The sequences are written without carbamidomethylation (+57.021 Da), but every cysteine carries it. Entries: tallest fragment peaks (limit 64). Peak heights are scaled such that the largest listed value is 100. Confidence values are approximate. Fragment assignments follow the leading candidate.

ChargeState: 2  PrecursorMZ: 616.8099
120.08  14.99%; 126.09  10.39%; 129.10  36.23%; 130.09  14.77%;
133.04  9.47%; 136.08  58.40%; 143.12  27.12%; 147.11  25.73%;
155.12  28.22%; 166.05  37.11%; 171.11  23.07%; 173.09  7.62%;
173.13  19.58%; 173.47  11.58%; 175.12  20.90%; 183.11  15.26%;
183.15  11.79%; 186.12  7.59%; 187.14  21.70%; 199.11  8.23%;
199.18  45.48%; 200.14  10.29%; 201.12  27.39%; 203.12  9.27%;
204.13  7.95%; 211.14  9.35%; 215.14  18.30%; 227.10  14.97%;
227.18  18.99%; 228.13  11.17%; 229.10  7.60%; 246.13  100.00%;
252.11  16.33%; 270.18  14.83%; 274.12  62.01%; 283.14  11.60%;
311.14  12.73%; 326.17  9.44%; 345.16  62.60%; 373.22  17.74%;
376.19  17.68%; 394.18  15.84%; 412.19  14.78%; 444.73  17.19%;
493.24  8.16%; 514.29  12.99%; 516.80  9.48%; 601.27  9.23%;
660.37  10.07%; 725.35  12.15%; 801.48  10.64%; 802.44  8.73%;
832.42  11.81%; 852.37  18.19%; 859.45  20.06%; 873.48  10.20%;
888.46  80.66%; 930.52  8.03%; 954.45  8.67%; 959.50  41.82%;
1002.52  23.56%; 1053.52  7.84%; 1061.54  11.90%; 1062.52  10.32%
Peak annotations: 246.13 [a2], 888.46 [y8], 345.16 [b3], 274.12 [b2], 959.50 [y9], 129.10 [y1-H2O], 147.11 [y1], 444.73 [y8²⁺], 130.09 [y1-NH3], 660.37 [y6], 133.04 [a1], 954.45 [b9-H2O]
Possible sequences: {"CLAPMANTLNK": "65%", "something unlisted": "35%"}

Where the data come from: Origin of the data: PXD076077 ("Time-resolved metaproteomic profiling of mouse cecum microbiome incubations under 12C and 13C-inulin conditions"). Digest: trypsin. Fragment spectra were generated by HCD and measured on Orbitrap Fusion.